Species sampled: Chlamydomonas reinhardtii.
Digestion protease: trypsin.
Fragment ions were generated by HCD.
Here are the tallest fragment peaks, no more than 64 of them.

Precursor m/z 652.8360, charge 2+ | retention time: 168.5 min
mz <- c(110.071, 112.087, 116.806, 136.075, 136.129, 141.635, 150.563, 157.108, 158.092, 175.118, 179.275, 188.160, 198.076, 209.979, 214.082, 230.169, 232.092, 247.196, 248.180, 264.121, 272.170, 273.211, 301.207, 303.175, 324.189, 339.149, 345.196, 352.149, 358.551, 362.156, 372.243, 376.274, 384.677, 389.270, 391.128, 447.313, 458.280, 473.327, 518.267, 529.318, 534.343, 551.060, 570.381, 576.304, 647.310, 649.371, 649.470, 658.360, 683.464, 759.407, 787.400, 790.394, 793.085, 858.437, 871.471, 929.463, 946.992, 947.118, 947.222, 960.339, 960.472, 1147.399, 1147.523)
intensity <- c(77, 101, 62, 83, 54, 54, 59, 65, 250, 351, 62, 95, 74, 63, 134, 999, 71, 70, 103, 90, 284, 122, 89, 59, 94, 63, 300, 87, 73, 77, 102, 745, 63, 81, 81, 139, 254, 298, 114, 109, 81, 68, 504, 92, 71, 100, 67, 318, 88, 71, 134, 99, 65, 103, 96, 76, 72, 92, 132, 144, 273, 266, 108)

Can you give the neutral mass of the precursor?
First m/z − 1.00728, then × 2: 1303.657 Da.

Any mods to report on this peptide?
Yes, the peptide is modified: a TMT 6/10/11-plex tag on the N-terminus and deamidation on N1.

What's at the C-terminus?
R, that is, arginine.

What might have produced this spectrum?
[TMT6plex]-N[Deamidated]LEAEAAGSGR, 98%

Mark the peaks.
175.118 → y1
518.267 → y6
647.310 → y7
960.472 → y10
345.196 → b1
458.280 → b2
658.360 → b4
787.400 → b5
858.437 → b6
157.108 → y1-H2O
158.092 → y1-NH3
759.407 → a5
112.087 → imm R-NH3
230.169 → cleaved tag

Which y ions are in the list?
y1, y6, y7 and y10.

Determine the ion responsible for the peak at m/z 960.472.
You are looking at y10 at m/z 960.472, which corresponds to the last 10 residues (LEAEAAGSGR), charge 1+.

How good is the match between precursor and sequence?
The error is +0.3 ppm relative to the theoretical m/z of 652.8358.